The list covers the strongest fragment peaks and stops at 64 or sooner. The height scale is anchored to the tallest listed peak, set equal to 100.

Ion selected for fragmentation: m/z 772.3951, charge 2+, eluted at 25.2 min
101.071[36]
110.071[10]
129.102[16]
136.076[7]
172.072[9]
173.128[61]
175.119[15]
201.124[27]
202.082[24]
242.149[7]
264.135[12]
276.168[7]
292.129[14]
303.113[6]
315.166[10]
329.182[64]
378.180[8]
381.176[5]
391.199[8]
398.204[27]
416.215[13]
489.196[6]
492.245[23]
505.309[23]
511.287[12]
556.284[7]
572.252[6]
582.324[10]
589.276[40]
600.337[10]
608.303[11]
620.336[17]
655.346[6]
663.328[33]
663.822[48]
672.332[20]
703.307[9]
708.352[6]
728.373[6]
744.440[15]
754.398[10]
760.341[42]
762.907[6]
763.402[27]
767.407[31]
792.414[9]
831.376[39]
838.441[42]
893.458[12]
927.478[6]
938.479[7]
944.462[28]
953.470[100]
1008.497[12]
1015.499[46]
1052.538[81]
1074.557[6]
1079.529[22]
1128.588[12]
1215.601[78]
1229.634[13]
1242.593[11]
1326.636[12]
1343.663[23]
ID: SIQYVDAFDTKTR [99%]
Mods: none | Formula: C68H106N18O23 | Calculated monoisotopic mass: 1542.7678 Da | Mass error: +5.1 ppm | Bonds covered: 10 of 12 | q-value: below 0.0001 | Protein match: 4-hydroxy-3-methylbut-2-enyl diphosphate reductase (ispH, B2UM22) | Measured neutral mass: 1542.776 Da | Order not fixed by the main ion series: S1-I2, T10-K11
Peak identities:
| m/z | ion |
|---|---|
| 101.071 | Q immonium |
| 136.076 | Y immonium |
| 173.128 | a2 |
| 175.119 | y1 |
| 201.124 | b2 |
| 242.149 | internal IQ |
| 264.135 | internal QY-CO |
| 276.168 | y2 |
| 292.129 | internal QY |
| 329.182 | b3 |
| 391.199 | internal QYV |
| 492.245 | b4 |
| 505.309 | y4 |
| 608.303 | y10++ |
| 620.336 | y5 |
| 663.328 | y11-H2O++ |
| 663.822 | y11-NH3++ |
| 672.332 | y11++ |
| 767.407 | y6 |
| 838.441 | y7 |
| 953.470 | y8 |
| 1052.538 | y9 |
| 1215.601 | y10 |
| 1326.636 | y11-NH3 |
| 1343.663 | y11 |

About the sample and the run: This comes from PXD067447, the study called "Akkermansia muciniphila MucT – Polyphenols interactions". This one is from Akkermansia muciniphila ATCC BAA-835. Conditions of this sample: strain: MucT (ATCC BAA-835); material: cells; medium: basal medium; treatment: vehicle control; time: 12 h. The enzyme used for digestion was trypsin. Note that the data were acquired on Orbitrap Exploris 480 with HCD fragmentation.